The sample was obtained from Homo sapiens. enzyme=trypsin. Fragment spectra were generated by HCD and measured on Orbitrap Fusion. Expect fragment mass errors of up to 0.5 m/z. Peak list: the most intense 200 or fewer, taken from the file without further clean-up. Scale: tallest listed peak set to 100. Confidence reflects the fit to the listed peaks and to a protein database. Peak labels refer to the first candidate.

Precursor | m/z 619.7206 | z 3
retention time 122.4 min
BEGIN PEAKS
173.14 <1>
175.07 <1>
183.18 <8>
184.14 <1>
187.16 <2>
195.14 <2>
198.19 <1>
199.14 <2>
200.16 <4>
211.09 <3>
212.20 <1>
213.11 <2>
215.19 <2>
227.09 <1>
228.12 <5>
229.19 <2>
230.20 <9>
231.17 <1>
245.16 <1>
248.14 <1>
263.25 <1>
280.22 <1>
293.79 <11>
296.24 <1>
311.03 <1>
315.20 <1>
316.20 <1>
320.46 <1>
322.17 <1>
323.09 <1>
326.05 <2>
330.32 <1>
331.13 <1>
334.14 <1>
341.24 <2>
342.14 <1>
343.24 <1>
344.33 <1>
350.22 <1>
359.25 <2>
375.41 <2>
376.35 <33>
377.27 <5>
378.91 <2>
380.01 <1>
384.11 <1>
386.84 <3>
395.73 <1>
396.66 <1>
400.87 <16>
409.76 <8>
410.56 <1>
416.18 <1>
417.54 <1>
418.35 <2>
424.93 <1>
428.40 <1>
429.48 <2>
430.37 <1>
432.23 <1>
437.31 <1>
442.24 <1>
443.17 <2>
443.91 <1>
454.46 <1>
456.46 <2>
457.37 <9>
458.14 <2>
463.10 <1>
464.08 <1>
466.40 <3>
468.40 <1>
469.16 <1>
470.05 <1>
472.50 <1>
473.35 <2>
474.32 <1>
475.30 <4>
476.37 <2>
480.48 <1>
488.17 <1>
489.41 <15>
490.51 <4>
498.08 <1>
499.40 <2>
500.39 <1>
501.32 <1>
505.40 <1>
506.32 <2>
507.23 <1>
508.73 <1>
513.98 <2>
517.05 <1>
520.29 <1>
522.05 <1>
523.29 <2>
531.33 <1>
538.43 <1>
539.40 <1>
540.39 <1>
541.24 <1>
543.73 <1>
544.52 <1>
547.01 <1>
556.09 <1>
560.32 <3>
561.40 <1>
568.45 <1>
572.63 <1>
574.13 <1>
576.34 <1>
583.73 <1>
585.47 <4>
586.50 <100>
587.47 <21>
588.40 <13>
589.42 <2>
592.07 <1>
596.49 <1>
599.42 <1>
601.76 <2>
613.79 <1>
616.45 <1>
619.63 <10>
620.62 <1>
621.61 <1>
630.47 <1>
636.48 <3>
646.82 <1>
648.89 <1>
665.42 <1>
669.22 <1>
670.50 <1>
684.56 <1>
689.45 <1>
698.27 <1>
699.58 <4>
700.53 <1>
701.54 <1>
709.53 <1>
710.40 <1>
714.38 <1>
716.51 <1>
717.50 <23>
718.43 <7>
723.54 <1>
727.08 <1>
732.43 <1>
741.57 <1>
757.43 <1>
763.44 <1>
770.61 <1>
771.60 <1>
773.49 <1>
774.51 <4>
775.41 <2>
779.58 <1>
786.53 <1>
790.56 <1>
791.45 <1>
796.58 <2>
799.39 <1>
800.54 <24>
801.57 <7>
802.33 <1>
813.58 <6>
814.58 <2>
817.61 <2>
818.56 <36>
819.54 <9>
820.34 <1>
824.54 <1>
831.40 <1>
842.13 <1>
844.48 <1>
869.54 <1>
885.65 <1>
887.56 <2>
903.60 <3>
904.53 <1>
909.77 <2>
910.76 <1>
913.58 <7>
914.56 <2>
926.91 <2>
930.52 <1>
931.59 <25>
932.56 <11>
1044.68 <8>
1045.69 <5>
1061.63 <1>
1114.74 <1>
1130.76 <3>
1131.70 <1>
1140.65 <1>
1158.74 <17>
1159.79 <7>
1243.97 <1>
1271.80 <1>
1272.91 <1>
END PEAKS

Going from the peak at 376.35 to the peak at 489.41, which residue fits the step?
It works out to 113.06, which fits leucine or isoleucine (L/I) (residue mass 113.08).

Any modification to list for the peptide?
Yes, the peptide is modified: a TMT 6/10/11-plex tag on the N-terminus and a TMT 6/10/11-plex tag on K13.

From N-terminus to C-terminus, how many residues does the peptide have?
Residue count: 13.

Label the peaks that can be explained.
376.35 [y1]; 489.41 [y2]; 586.50 [y3]; 293.79 [y3²⁺]; 699.58 [y4]; 813.58 [y5]; 475.30 [b3]; 717.50 [b5]; 818.56 [b6]; 409.76 [b6²⁺]; 931.59 [b7]; 466.40 [b7²⁺]; 1044.68 [b8]; 1158.74 [b9]; 636.48 [b10²⁺]; 796.58 [y5-NH3]; 800.54 [b6-H2O]; 400.87 [b6-H2O²⁺]; 913.58 [b7-H2O]; 513.98 [b8-H2O²⁺]; 457.37 [b3-H2O or b7-H2O²⁺]; 377.27 [y1 isotope]; 476.37 [b3 isotope]; 490.51 [y2 isotope]; 587.47 [y3 isotope]; 700.53 [y4 isotope]; 718.43 [b5 isotope]; 801.57 [b6-H2O isotope]; 814.58 [y5 isotope]; 819.54 [b6 isotope]; 914.56 [b7-H2O isotope]; 932.56 [b7 isotope]; 1045.69 [b8 isotope]; 1159.79 [b9 isotope]

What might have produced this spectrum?
  [TMT6plex]-TSGLETLLNIPIK[TMT6plex], probability 0.99